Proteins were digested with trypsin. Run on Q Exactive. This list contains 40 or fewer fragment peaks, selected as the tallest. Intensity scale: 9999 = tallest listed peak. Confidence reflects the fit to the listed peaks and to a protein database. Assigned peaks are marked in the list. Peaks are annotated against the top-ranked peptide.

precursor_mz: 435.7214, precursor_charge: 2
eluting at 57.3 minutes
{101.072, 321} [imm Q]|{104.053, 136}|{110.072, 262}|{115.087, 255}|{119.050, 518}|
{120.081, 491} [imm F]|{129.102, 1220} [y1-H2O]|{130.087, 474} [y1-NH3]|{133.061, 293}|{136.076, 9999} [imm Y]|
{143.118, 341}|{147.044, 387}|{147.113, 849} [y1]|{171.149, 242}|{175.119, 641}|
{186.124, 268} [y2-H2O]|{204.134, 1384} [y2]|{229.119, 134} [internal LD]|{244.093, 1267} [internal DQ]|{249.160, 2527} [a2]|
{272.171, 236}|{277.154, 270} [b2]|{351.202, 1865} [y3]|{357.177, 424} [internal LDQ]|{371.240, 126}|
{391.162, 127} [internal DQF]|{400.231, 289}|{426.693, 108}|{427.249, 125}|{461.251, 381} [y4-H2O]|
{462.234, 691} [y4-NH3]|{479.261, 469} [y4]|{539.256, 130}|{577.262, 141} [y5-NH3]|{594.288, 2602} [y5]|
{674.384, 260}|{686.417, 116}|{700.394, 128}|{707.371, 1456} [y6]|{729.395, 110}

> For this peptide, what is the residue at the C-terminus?
It is lysine (K).

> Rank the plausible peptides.
YLDQFGK
Conf.: near certain

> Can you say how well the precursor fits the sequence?
m/z calculated: 435.7214. Resulting error: -0.1 ppm.

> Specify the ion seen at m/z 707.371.
Peak at m/z 707.371, assigned y6: the last 6 residues (LDQFGK), charge 1+.